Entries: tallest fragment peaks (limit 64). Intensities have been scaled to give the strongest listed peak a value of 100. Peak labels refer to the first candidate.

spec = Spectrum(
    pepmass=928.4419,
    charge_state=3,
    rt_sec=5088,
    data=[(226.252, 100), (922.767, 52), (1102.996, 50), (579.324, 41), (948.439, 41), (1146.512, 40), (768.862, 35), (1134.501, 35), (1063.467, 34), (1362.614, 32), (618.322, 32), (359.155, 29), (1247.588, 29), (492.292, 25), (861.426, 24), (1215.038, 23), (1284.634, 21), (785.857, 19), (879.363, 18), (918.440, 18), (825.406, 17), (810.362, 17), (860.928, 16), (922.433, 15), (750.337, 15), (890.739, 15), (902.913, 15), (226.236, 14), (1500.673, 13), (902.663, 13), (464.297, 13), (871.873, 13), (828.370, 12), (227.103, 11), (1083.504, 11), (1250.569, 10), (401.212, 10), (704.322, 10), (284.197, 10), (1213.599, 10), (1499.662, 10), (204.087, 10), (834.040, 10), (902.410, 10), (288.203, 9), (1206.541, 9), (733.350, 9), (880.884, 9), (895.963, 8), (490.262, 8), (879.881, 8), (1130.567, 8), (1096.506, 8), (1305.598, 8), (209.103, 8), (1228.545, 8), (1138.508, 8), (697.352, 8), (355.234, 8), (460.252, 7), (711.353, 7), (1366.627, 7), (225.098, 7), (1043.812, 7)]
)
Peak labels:
490.262	y(4)
618.322	y(6)
733.350	y(7)
948.439	y(9)
1063.467	y(10)
1134.501	y(11)
1247.588	y(12)
1362.614	y(13)
1499.662	y(14)
750.337	y(14)²⁺
785.857	y(15)²⁺
1102.996	y(20)²⁺
1146.512	y(21)²⁺
1215.038	y(22)²⁺
1250.569	y(23)²⁺
834.040	y(23)³⁺
890.739	y(25)³⁺
284.197	b(3)
355.234	b(4)
492.292	b(5)
579.324	b(6)
1213.599	b(11)
1284.634	b(12)
711.353	b(13)²⁺
768.862	b(14)²⁺
825.406	b(15)²⁺
860.928	b(16)²⁺
918.440	b(17)²⁺
1083.504	b(20)²⁺
1206.541	y(22)-NH3²⁺
464.297	a(5)
922.433	precursor-H2O³⁺
922.767	precursor-NH3³⁺
209.103	int(AH)
225.098	int(HS)
861.426	b(16)²⁺ 13C
1500.673	y(14) 13C
Top candidate: IGIAHSPAW[Trp->Kynurenin]FEAHDLADSQDGASIDR
Est. probability: 85%
Competing matches: none
Modified residues: oxidation to kynurenine on W9 | Theoretical neutral mass: 2782.2947 Da | Precursor error: +3.3 ppm | Share of listed intensity explained: 67% | Bonds covered: 15 of 25 | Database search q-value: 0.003 | Observed mass: 2782.304 Da

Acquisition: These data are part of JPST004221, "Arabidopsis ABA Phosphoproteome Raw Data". Sampled organism(s): Arabidopsis thaliana. Experimental condition: strain: Col-0; genotype: wild type; material: root; treatment: abscisic acid (ABA); dose: 50 µM; time: 0 min; extract: phosphopeptide enrichment (HAMMOC). The digest was prepared with trypsin. Instrument = Q Exactive; fragmentation = HCD.